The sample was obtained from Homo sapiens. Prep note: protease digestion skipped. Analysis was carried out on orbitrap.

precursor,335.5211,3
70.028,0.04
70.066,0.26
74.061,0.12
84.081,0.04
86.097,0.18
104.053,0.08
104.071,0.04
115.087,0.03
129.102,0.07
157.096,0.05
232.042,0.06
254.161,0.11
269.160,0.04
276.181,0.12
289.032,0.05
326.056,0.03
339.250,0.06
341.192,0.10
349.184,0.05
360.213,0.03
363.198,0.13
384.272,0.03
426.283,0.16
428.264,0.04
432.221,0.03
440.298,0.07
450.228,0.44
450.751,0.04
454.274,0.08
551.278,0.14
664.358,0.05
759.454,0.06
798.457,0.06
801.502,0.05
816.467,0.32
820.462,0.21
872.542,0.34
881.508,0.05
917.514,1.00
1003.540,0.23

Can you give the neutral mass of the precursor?
Neutral mass: 1003.541 Da; formula: (m/z − 1.00728) × 3.

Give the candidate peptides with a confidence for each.
SPRTLSTRS, probability 98%

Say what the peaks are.
70.066 is immonium P, 74.061 is immonium T, 86.097 is immonium L/I, 157.096 is a2, 254.161 is internal PR, 269.160 is b5-H2O++, 341.192 is b3, 363.198 is y3, 432.221 is y4-H2O, 450.228 is y4, 450.751 is y8-NH3++, 664.358 is y6, 820.462 is y7, 917.514 is y8

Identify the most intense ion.
mz=917.514; ion=y8; description=the last 8 residues (PRTLSTRS), charge 1+